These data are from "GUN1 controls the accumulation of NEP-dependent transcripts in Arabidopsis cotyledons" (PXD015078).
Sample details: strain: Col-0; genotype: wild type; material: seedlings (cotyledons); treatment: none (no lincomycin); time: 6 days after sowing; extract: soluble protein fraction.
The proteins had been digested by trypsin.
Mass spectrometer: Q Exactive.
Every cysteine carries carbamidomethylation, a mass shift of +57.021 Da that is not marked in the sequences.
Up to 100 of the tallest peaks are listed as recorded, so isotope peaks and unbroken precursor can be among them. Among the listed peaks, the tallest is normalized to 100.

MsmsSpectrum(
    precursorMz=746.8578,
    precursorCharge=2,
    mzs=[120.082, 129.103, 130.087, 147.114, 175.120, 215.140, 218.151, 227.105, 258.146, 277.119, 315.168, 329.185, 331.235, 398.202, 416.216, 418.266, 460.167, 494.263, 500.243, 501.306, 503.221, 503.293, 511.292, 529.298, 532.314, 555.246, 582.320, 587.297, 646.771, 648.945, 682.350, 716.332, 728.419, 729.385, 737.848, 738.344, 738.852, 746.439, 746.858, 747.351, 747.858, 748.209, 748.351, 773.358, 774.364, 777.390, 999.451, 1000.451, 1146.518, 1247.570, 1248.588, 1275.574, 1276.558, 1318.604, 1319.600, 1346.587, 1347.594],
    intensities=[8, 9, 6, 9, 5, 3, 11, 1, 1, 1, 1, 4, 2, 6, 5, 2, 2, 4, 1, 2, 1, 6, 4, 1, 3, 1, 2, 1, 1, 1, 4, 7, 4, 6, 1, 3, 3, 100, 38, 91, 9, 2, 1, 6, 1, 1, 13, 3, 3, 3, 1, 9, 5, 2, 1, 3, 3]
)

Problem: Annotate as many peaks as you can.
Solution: y(1) +K at 147.114, y(2) +A at 218.151, y(4) +FE at 494.263, y(7) +GPE at 777.390, b(5) at 587.297, b(6) +E at 716.332, b(7) +G at 773.358, b(9) +PE at 999.451, b(10) +F at 1146.518, b(11) +E at 1275.574, b(12) +A at 1346.587, y(1)-H2O at 129.103, y(1)-NH3 at 130.087, y(3)-H2O at 329.185, y(12)-H2O at 1318.604, a(11) at 1247.570, precursor-H2O^2+ at 737.848, precursor-NH3^2+ at 738.344, precursor^2+ at 746.858, internal PE at 227.105, internal EF at 277.119, immonium F at 120.082, precursor-NH3^2+ isotope at 738.852, b(7) isotope at 774.364, b(9) isotope at 1000.451, y(12)-H2O isotope at 1319.600, b(12) isotope at 1347.594

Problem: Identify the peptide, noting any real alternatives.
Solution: {"RQNTSEGPEFEAK": "99%"}